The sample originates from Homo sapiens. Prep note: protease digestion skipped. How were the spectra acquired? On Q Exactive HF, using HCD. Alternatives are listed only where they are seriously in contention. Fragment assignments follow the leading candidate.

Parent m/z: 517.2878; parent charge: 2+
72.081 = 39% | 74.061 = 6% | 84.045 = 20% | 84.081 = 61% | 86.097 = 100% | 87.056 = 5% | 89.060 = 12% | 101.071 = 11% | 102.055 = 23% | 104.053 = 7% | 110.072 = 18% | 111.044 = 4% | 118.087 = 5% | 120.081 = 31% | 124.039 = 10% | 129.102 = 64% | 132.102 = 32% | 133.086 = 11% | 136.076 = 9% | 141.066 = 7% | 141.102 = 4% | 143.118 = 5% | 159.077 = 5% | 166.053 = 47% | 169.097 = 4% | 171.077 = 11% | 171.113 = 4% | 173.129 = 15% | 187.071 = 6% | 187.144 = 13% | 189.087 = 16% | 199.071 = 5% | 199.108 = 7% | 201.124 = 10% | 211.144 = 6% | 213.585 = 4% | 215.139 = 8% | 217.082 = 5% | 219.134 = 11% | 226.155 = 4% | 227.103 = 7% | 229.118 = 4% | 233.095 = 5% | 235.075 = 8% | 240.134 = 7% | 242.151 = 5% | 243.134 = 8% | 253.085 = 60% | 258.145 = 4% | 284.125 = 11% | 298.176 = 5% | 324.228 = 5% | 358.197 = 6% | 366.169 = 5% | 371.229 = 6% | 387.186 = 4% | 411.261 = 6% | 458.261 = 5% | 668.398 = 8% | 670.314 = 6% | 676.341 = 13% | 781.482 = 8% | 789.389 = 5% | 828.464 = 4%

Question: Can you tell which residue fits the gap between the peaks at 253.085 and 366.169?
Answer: Difference 113.084, in line with leucine or isoleucine (L/I) (residue mass 113.084).

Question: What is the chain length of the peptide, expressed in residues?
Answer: Its length is 9 residues.

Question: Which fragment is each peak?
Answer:
- y1+ +M(+15.99), 166.053
- y2+ +S, 253.085
- y3+ +L, 366.169
- b2+ +KE, 258.145
- b3+ +I, 371.229
- b4+ +S, 458.261
- b6+ +PL, 668.398
- b7+ +L, 781.482
- y2-CH4SO+, 189.087
- y2-H2O+, 235.075
- b2-H2O+, 240.134
- int. ISP, 298.176
- int. PLL, 324.228
- int. ISPL, 411.261
- immonium E-H2O, 84.045
- immonium K-NH3, 84.081
- immonium L/I, 86.097
- immonium E, 102.055
- immonium M, 104.053

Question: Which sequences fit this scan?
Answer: KEISPLLSM(+15.99) [99%]

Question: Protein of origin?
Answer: Short transient receptor potential channel 4-associated protein (TRPC4AP, Q8TEL6), residues 99 to 107.

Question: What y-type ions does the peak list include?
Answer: y1, y2 and y3.

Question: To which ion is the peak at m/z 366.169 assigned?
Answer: The signal at m/z 366.169 corresponds to y3+, namely the last 3 residues (LSM), charge 1+.

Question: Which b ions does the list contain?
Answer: b2, b3, b4, b6 and b7.